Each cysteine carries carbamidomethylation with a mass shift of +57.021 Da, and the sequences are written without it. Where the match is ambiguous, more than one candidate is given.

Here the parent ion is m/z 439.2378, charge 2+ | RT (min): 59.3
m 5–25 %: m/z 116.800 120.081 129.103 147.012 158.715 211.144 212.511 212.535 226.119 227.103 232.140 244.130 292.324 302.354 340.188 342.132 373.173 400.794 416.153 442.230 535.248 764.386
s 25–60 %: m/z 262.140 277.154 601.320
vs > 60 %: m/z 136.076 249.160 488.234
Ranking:
1. LYLPES[Formyl]K | fairly confident
Mods: formylation on S6
Elemental formula: C41H64N8O13
Monoisotopic mass: 876.4593 Da
Error: +2.0 ppm
Cleavages seen: 4 of 6
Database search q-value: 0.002
Measured neutral mass: 876.461 Da
Residues the ladder does not order: P4-E5, S6-K7
Fragment assignments: y1-H2O (129.103), imm. Y (136.076), int(LP) (211.144), int(PE) (227.103), y2-H2O (244.130), a2 (249.160), y2 (262.140), b2 (277.154), int(LPE) (340.188), int(PES[Formyl]) (342.132), y3-H2O (373.173), y4 (488.234), y5 (601.320), y6 (764.386)

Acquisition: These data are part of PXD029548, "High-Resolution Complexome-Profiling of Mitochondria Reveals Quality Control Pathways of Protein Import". The sample was obtained from Saccharomyces cerevisiae. Experimental condition: material: isolated mitochondria; extract: digitonin-solubilised protein complexes, blue native gel slice; fraction: gel slice 113. The digesting enzyme was trypsin. For these measurements the instrument was Orbitrap Exploris 480.